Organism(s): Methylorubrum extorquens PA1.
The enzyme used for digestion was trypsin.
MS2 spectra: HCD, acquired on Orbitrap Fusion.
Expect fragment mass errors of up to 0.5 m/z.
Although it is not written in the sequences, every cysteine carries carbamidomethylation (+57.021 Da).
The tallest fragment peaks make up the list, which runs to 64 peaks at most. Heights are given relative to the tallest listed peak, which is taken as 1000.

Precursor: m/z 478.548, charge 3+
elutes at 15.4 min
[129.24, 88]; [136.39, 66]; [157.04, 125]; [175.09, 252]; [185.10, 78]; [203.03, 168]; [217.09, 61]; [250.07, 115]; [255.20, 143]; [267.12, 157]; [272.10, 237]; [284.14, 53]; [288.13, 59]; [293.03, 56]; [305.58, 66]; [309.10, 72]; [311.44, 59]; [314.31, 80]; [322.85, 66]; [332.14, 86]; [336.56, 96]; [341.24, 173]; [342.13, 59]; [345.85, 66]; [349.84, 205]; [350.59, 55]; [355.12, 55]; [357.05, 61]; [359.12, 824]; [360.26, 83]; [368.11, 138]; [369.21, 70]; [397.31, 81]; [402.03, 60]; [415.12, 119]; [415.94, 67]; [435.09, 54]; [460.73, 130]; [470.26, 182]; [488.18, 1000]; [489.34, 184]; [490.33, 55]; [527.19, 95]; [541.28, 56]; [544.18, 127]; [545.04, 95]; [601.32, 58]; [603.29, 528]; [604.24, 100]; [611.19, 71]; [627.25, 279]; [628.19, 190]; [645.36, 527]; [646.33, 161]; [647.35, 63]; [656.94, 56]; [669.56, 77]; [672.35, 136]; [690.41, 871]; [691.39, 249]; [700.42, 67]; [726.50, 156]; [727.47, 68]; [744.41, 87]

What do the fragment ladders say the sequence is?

Precursor m/z = 478.548, charge = 3+, neutral mass = 1432.622 Da.

y ladder (C-terminus first), start = water + proton (19.018):
y1 175.09: +156.07 = R
y2 272.10: +97.01 = P
y3 359.12: +87.02 = S
y4 488.18: +129.06 = E
y5 603.29: +115.11 = D
y6 690.41: +87.12 = S
From the last y ion to the whole peptide (MH+): 743.22 = an unresolved gap

b ladder, read from the N-terminal end, beginning with a proton (1.007):
b(n) 415.12: +414.11 = an unresolved gap
b(n) 544.18: +129.06 = E
b(n) 645.36: +101.18 = T
b(n) 744.41: +99.05 = V

Putting the steps together: <gap 414.11>ETVSDESPR. This is not a full sequence.

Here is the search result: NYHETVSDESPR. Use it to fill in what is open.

414.11 Da is NYH, whose residues add up to 414.165.
Its calculated mass is 1432.622 Da, and the precursor gives 1432.622.

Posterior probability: 0.99
Labelled peaks: 157.04 = y1-18; 175.09 = y1; 250.07 = a2; 272.10 = y2; 345.85 = y6^2; 359.12 = y3; 360.26 = y3 13C; 415.12 = b3; 488.18 = y4; 489.34 = y4 13C; 527.19 = b4-17; 544.18 = b4; 603.29 = y5; 604.24 = y5 13C; 627.25 = b5-18; 645.36 = b5; 646.33 = b5 13C; 690.41 = y6; 691.39 = y6 13C; 744.41 = b6